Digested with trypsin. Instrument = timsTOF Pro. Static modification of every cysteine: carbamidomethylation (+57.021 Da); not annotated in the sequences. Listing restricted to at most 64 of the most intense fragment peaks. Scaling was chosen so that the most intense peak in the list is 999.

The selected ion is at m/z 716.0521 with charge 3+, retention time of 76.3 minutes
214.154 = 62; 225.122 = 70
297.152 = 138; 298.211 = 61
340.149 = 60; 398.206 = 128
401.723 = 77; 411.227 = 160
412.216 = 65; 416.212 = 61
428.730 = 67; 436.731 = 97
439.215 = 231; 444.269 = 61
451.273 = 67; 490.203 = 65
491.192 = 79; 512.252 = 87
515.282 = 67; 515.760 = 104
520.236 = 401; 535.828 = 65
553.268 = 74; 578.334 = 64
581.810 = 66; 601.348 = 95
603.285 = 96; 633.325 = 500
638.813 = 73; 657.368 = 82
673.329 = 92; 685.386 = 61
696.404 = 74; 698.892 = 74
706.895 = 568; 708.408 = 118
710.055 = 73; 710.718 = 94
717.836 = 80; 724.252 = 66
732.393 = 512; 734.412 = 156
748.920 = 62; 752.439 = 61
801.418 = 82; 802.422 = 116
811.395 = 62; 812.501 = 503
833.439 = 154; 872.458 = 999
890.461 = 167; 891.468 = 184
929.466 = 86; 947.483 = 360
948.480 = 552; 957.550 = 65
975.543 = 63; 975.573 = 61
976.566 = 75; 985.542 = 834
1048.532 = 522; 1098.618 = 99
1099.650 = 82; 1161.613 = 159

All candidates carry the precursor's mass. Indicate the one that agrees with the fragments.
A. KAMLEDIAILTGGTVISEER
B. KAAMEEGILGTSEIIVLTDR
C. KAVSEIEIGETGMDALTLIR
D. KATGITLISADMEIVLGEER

A fits best.

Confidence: secure, 99%
Interpreted peaks: 298.211 int IAI, 436.731 b8++, 444.269 b4+, 515.760 y10-H2O++, 520.236 y4+, 633.325 y5+, 657.368 b13++, 710.055 precursor-H2O+++, 732.393 y6+, 801.418 b7+, 833.439 y7+, 872.458 b8+, 890.461 y8+, 891.468 y8+ 13C, 929.466 y9-H2O+, 947.483 y9+, 957.550 a9+, 985.542 b9+, 1048.532 y10+, 1098.618 b10+, 1161.613 y11+